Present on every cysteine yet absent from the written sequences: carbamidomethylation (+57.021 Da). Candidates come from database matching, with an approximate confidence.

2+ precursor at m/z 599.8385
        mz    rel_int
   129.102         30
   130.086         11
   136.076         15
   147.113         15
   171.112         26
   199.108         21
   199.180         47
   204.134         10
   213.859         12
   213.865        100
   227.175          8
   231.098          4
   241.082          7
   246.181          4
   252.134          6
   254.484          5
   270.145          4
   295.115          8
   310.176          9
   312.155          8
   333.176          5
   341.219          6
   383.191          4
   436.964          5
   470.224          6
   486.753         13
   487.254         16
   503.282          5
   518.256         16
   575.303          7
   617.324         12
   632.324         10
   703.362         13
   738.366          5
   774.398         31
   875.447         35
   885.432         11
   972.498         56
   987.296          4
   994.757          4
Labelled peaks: 147.113 -> y_1, 246.181 -> y_2, 503.282 -> y_4, 632.324 -> y_5, 703.362 -> y_6, 774.398 -> y_7, 875.447 -> y_8, 972.498 -> y_9, 486.753 -> y_9++, 227.175 -> b_2, 129.102 -> y_1-H2O, 130.086 -> y_1-NH3, 199.180 -> a_2, 171.112 -> int(PT-CO), 199.108 -> int(PT), 252.134 -> int(PTA-H2O), 270.145 -> int(PTA), 470.224 -> int(PTAAE)
Best hit: ILPTAAEEQVK
How sure: very strong, 99%
Mods: none
Chemical formula: C53H91N13O18
Precursor mass error: +1.6 ppm
Backbone bonds with an ion: 8 of 10
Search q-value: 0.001
Protein's organism: Synechocystis sp.
Residues whose order the peaks leave open: E8-Q9

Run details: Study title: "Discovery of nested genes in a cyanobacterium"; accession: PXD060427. Derived from Synechocystis sp. PCC 6803. Experimental condition: strain: PCC 6803; material: cells; genotype: wild type with plasmid pVZ322S expressing Slr1079-3xFLAG; treatment: bait: Slr1079-3xFLAG; time: 24 h after rhamnose induction; medium: CD medium (high-density cultivation); extract: anti-FLAG co-immunoprecipitation eluate. The protease used was trypsin. Instrument: Q Exactive HF. Peaks come from MaxQuant's processed lists, in which most multiply charged fragments are given as 1+.